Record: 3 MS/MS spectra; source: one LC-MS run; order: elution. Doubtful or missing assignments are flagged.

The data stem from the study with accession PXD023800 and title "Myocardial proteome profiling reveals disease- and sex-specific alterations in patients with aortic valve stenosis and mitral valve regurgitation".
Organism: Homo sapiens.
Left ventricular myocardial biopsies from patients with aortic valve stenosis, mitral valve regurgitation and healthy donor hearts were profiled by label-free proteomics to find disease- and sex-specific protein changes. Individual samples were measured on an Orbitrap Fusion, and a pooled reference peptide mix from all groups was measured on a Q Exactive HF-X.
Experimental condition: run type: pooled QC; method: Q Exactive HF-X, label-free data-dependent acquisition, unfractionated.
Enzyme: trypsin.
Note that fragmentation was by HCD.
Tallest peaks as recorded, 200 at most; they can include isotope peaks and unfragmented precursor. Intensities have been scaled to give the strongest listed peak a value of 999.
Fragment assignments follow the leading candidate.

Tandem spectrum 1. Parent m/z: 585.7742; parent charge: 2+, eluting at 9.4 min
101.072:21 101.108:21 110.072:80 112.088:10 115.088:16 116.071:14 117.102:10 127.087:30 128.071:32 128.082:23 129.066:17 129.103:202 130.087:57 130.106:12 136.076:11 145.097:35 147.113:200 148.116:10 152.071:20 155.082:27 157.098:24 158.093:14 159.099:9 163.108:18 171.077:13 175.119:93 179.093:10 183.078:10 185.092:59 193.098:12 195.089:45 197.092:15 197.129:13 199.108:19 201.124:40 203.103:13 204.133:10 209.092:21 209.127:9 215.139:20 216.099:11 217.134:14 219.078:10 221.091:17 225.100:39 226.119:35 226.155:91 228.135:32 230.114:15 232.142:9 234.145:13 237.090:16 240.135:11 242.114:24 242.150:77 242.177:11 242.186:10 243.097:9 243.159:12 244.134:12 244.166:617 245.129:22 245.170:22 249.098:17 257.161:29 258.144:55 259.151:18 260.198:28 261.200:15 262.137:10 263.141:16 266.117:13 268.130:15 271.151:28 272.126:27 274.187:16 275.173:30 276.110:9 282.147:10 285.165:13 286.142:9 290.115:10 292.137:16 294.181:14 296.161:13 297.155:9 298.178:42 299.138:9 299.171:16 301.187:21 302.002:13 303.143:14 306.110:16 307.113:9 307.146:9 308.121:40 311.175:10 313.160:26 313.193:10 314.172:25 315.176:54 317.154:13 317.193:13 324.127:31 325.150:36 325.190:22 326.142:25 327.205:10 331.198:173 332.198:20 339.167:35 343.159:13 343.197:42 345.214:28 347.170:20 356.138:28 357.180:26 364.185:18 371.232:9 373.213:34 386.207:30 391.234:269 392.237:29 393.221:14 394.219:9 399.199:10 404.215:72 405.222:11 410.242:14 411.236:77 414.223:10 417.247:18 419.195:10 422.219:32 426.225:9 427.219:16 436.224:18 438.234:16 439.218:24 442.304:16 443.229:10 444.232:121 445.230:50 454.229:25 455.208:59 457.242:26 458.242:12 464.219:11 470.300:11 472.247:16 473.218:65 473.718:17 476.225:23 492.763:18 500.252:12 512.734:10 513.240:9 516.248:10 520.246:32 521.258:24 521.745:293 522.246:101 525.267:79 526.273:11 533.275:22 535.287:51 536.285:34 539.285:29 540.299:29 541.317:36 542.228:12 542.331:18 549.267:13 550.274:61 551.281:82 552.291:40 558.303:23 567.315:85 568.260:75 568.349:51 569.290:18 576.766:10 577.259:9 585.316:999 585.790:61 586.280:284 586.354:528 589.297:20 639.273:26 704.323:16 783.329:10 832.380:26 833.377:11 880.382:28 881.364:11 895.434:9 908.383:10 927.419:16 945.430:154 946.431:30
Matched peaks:
- y1, 147.113
- y2, 204.133
- y7, 589.297
- y8, 704.323
- y10, 832.380
- b2, 155.082
- b3, 242.114
- b4, 339.167
- b8, 639.273
- b11, 880.382
- y1-H2O, 129.103
- y1-NH3, 130.087
- a2, 127.087
- a4, 311.175
- precursor-H2O²⁺, 576.766
- precursor-NH3²⁺, 577.259
- imm. K, 101.108
- y1-H2O M+1, 130.106
- y1 M+1, 148.116
- y10 M+1, 833.377
What it could be:
1. GPSPAGDGPSGSGK | 0.75

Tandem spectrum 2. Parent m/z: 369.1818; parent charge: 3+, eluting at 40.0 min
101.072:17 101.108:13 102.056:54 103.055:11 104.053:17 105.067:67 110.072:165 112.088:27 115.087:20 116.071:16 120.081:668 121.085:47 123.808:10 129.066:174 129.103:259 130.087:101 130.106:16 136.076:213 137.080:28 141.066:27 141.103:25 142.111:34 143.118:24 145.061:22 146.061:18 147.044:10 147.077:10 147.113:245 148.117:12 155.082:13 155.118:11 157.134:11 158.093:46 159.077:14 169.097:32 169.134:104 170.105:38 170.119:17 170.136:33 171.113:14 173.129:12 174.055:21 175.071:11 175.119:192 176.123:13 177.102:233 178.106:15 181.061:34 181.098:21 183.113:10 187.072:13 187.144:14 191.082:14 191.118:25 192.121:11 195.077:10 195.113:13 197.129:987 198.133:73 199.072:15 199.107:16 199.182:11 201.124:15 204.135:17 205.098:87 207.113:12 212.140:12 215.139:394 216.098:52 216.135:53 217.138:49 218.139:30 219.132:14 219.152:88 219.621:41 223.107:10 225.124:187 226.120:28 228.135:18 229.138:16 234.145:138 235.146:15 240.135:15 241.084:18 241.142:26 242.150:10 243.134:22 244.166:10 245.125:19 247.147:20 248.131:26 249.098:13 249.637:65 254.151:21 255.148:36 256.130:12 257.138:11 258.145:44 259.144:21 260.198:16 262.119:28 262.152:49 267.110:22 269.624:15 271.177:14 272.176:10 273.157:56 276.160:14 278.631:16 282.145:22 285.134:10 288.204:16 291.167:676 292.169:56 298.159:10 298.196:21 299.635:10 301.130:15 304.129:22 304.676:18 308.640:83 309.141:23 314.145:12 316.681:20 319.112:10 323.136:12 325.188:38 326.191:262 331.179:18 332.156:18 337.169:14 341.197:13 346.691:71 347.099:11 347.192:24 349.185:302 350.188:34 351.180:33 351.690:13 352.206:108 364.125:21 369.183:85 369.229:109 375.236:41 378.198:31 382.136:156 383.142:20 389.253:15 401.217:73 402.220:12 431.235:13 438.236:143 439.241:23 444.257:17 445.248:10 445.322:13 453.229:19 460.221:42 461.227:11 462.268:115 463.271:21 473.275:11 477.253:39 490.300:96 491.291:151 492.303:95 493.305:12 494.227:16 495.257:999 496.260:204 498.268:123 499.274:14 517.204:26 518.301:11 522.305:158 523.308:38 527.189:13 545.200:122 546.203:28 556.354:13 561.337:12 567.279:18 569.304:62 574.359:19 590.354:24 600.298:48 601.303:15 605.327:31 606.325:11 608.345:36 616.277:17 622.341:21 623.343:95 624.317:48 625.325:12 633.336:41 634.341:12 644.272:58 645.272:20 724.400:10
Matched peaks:
- y1, 175.119
- y2, 262.152
- y3, 349.185
- y4, 462.268
- y5, 561.337
- y6, 724.400
- y7²⁺, 431.235
- b3, 382.136
- b4, 545.200
- b5, 644.272
- y1-NH3, 158.093
- y2-NH3, 245.125
- y3-NH3, 332.156
- y4-H2O, 444.257
- b3-H2O, 364.125
- b4-H2O, 527.189
- a4, 517.204
- a5, 616.277
- precursor³⁺, 369.183
- imm. E, 102.056
- imm. H, 110.072
- imm. R-NH3, 112.088
- imm. Y, 136.076
- imm. Y M+1, 137.080
- y1 M+1, 176.123
- y3 M+1, 350.188
- b3 M+1, 383.142
- y4 M+1, 463.271
- b4 M+1, 546.203
- b5 M+1, 645.272
What it could be:
1. DEHYVLSSR | 0.90
Elemental formula: C47H72N14O17; Intensity explained: 16%; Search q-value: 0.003; Peptide ends: one end was not made by the enzyme

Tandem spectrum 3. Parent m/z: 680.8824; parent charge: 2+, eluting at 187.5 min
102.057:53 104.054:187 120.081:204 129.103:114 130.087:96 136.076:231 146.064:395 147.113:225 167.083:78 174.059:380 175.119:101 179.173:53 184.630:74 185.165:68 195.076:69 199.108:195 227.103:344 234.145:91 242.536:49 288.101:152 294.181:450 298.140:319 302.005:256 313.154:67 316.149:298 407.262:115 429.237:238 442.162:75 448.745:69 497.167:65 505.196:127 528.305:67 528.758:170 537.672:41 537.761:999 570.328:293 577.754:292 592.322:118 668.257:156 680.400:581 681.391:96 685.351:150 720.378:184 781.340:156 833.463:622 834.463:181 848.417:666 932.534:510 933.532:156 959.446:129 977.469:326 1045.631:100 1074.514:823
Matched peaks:
- y1, 175.119
- y4, 592.322
- y5, 720.378
- y6, 833.463
- y7, 932.534
- y8, 1045.631
- b3, 316.149
- b4, 429.237
- b5, 528.305
- b3-H2O, 298.140
- y6 M+1, 834.463
- y7 M+1, 933.532
What it could be:
1. DSLLVIQW(kyn)NIR | 0.85
Elemental formula: C61H101N17O18; Intensity explained: 24%; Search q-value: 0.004